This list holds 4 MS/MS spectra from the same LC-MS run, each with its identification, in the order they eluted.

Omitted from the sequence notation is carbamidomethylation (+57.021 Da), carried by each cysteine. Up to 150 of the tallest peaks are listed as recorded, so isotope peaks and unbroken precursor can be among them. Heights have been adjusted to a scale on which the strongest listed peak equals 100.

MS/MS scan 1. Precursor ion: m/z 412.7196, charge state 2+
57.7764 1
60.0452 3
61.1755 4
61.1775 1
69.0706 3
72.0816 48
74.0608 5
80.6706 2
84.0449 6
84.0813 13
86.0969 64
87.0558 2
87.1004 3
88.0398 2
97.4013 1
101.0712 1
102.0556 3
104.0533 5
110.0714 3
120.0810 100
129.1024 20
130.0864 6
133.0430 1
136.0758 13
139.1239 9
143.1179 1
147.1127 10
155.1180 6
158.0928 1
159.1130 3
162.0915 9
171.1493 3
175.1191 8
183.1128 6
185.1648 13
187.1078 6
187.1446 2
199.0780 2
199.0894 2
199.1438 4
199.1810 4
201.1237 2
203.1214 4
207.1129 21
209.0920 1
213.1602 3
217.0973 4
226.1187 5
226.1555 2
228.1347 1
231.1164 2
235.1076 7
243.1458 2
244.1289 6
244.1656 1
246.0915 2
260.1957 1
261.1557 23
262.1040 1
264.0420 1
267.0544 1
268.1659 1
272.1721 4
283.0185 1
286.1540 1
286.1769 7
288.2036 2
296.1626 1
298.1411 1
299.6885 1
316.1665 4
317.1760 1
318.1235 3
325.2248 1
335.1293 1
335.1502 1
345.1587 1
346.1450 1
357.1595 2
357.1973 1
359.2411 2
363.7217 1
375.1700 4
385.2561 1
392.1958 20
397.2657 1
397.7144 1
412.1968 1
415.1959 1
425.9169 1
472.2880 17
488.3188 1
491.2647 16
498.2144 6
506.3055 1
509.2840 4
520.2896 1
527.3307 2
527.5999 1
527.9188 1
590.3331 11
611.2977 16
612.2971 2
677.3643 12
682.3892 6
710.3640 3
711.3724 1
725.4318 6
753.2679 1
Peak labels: {"147.1127": "y1", "261.1557": "y2", "392.1958": "y3", "491.2647": "y4", "590.3331": "y5", "677.3643": "y6", "235.1076": "b2", "129.1024": "y1-H2O", "130.0864": "y1-NH3", "243.1458": "y2-H2O", "244.1289": "y2-NH3", "375.1700": "y3-NH3", "217.0973": "b2-H2O", "316.1665": "b3-H2O", "207.1129": "a2", "159.1130": "internal SV-CO", "171.1493": "internal VV-CO", "187.1078": "internal SV", "199.1438": "internal VV", "203.1214": "internal VM-CO", "231.1164": "internal VM", "246.0915": "internal MN", "268.1659": "internal SVV-H2O", "286.1769": "internal SVV", "345.1587": "internal VMN", "60.0452": "S immonium", "72.0816": "V immonium", "84.0813": "K-NH3 immonium", "87.0558": "N immonium", "104.0533": "M immonium", "120.0810": "F immonium"}
Suggested sequence: FSVVMNK
Estimated probability: 99%
Matched intensity: 56%
Bonds covered: 6 of 6
Precursor neutral mass: 823.425 Da

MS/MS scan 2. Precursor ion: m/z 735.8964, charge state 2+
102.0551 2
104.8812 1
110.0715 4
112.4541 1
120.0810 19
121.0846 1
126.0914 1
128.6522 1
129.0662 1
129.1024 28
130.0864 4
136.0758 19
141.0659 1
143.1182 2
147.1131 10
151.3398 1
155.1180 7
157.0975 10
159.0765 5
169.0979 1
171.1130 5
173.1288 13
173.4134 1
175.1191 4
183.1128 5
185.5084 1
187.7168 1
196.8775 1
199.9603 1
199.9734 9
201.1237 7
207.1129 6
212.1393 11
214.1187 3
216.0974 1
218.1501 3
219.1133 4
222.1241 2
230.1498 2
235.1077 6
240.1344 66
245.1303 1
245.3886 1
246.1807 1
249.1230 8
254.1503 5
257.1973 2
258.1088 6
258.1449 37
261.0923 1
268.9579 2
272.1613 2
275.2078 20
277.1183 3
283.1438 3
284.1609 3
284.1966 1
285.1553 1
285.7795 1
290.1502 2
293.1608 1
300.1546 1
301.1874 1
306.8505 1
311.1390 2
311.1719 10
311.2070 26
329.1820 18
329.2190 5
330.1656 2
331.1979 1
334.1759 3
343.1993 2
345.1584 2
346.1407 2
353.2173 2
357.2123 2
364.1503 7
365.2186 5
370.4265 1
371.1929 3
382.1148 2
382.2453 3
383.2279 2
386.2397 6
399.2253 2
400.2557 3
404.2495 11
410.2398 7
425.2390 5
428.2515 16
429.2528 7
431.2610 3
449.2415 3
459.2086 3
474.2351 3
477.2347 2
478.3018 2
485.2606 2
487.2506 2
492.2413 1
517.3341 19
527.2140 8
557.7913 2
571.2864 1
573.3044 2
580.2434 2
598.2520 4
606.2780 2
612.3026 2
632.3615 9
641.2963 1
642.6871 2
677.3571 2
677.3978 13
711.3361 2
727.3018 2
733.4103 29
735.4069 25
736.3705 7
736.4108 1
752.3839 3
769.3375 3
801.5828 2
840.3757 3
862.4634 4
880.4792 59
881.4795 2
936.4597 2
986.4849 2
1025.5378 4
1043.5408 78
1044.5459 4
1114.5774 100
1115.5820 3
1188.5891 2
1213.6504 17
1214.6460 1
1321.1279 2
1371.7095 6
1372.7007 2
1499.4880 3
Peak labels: {"147.1131": "y1", "275.2078": "y2", "404.2495": "y3", "517.3341": "y4", "632.3615": "y5", "733.4103": "y6", "880.4792": "y7", "1043.5408": "y8", "1114.5774": "y9", "557.7913": "y9(2+)", "1213.6504": "y10", "1371.7095": "y12", "157.0975": "b2", "258.1449": "b3", "357.2123": "b4", "428.2515": "b5", "130.0864": "y1-NH3", "257.1973": "y2-H2O", "386.2397": "y3-H2O", "862.4634": "y7-H2O", "1025.5378": "y8-H2O", "677.3571": "y12-H2O(2+)", "240.1344": "b3-H2O", "410.2398": "b5-H2O", "573.3044": "b6-H2O", "129.1024": "a2", "230.1498": "a3", "329.2190": "a4", "400.2557": "a5", "141.0659": "internal GT-H2O", "143.1182": "internal VA-CO", "159.0765": "internal GT", "171.1130": "internal VA", "173.1288": "internal TV-CO", "183.1128": "internal TV-H2O", "201.1237": "internal TV", "207.1129": "internal AY-CO", "235.1077": "internal AY", "249.1230": "internal FT", "254.1503": "internal TVA-H2O", "272.1613": "internal TVA", "283.1438": "internal YF-CO", "311.1390": "internal YF", "329.1820": "internal GTVA", "330.1656": "internal TDI", "334.1759": "internal VAY", "346.1407": "internal FTD-H2O", "364.1503": "internal FTD", "459.2086": "internal TDIE", "477.2347": "internal FTDI", "527.2140": "internal YFTD", "102.0551": "E immonium", "120.0810": "F immonium", "136.0758": "Y immonium", "121.0846": "F immonium 13C", "429.2528": "b5 13C", "881.4795": "y7 13C", "1044.5459": "y8 13C", "1115.5820": "y9 13C", "1214.6460": "y10 13C"}
Suggested sequence: VGTVAYFTDIEKK
Estimated probability: 99%
Matched intensity: 74%
Bonds covered: 12 of 12
Precursor neutral mass: 1469.778 Da

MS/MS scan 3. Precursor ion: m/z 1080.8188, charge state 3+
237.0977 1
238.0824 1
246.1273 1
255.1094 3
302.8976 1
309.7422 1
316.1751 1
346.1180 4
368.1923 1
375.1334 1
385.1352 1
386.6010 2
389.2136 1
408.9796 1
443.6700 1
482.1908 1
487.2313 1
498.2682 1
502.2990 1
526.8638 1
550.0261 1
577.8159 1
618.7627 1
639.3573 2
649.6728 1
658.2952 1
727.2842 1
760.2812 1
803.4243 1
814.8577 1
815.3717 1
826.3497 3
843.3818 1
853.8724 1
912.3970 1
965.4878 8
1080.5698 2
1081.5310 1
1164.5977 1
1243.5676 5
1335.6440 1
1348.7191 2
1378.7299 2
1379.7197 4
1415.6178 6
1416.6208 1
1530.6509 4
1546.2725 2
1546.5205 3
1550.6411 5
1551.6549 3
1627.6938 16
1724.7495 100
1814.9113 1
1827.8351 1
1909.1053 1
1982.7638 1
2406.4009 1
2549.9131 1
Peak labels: {"389.2136": "y3", "502.2990": "y4", "639.3573": "y5", "965.4878": "y7", "1243.5676": "y9", "1415.6178": "y11", "1530.6509": "y12", "1627.6938": "y13", "1724.7495": "y14", "346.1180": "b3", "843.3818": "b8", "853.8724": "y14-H2O(2+)", "727.2842": "b7-NH3", "826.3497": "b8-NH3", "912.3970": "b9-H2O", "375.1334": "internal GMGE", "385.1352": "internal PDGD", "482.1908": "internal PPDGD", "1416.6208": "y11 13C"}
Suggested sequence: NACIGNNVSIGMGEVPPDGDYDYYHIVDR
Estimated probability: 90%
Matched intensity: 75%
Bonds covered: 11 of 28
Precursor neutral mass: 3239.435 Da

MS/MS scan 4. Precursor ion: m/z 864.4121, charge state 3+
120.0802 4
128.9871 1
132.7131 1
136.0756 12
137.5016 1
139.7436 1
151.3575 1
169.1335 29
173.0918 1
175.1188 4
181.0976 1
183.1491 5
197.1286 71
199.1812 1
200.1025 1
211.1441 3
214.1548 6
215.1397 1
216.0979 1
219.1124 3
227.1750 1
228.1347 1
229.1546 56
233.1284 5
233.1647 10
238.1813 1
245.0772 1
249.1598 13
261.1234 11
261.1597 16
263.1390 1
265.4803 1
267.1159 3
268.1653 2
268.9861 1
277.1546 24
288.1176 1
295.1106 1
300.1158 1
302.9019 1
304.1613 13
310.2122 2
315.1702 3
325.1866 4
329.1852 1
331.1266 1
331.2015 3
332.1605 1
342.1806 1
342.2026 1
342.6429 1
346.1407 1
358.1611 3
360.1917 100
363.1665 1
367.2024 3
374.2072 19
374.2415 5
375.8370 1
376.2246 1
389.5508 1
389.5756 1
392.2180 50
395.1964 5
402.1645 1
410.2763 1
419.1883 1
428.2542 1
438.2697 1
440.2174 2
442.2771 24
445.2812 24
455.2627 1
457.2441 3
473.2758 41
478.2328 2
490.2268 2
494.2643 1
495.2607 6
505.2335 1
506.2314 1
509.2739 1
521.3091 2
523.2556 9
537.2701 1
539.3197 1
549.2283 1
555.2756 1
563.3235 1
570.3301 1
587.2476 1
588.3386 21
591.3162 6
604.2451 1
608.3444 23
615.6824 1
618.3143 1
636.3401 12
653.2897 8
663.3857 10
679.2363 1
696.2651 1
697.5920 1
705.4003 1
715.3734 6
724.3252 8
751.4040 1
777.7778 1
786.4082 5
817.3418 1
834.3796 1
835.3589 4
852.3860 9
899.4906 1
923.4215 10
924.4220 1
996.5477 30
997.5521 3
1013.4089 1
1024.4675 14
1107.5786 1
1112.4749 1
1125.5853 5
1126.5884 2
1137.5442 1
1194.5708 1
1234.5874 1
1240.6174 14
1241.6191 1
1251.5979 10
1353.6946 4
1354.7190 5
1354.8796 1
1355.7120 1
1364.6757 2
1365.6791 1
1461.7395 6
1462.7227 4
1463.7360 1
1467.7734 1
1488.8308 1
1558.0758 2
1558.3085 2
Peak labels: {"175.1188": "y1", "304.1613": "y2", "419.1883": "y3", "490.2268": "y4", "653.2897": "y5", "724.3252": "y6", "852.3860": "y7", "923.4215": "y8", "1024.4675": "y9", "1137.5442": "y10", "1194.5708": "y11", "1251.5979": "y12", "1364.6757": "y13", "1461.7395": "y14", "295.1106": "b2", "696.2651": "b6", "402.1645": "y3-NH3", "834.3796": "y7-H2O", "835.3589": "y7-NH3", "679.2363": "b6-NH3", "1013.4089": "b9-H2O", "1112.4749": "b10-H2O", "267.1159": "a2", "120.0802": "F immonium", "136.0756": "Y immonium", "924.4220": "y8 13C", "1365.6791": "y13 13C"}
Suggested sequence: YMADTNFTSVPLGGLTAQAYADER
Estimated probability: 90%
Matched intensity: 13%
Bonds covered: 16 of 23
Precursor neutral mass: 2590.214 Da
Further peaks fit a co-eluting peptide: LFILDEPLAGTDPVAR [z=2] - b2 261.1597, b3 374.2415, y4 442.2771, y7 715.3734, y8 786.4082, y9 899.4906, y10 996.5477, y11 1125.5853, y12 1240.6174, y13 1353.6946

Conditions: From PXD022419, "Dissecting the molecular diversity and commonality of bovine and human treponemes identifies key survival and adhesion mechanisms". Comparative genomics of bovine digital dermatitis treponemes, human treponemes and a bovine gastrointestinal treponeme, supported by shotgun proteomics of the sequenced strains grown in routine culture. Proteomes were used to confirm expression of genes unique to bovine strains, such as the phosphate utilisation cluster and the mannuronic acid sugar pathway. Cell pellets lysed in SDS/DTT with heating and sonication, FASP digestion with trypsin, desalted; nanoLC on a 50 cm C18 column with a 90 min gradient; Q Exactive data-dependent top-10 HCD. Sample details: organism: Treponema phagedenis; material: cell pellet. Proteolysis: trypsin. The mass spectrometer used for acquisition was Q Exactive.